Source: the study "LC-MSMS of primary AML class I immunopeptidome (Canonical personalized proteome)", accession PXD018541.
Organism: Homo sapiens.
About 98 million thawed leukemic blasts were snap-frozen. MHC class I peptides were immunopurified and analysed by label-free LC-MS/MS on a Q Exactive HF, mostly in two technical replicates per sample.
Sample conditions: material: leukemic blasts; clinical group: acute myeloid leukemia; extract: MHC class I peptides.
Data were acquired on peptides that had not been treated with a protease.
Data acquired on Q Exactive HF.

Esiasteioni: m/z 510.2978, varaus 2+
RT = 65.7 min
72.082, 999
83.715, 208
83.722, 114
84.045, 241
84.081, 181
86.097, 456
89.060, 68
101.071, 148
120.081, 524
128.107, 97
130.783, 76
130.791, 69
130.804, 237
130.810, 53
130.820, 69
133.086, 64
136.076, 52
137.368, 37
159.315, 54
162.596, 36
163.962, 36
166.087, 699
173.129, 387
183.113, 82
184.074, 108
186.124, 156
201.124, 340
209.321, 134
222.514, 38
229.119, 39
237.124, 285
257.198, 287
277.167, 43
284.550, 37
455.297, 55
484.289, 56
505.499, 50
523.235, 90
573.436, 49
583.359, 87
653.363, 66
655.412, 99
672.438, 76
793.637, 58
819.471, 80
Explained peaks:
y1+ +F: 166.09
y2+ +A: 237.12
y7+: 819.47
b2+ +VT: 201.12
b6+: 655.41
b2-H2O+: 183.11
a2+: 173.13
internal VKNL: 455.30
internal KNLQ: 484.29
immonium V: 72.08
immonium Q-NH3: 84.05
immonium K-NH3: 84.08
immonium L/I: 86.10
immonium Q: 101.07
immonium F: 120.08
Suggested sequence: VTVKNLQAF (fairly high, 90%)
Modifications: none; Matched intensity: 64%; Bond coverage: 4 of 8; Order not shown by the fragments: V1-T2, V3-L6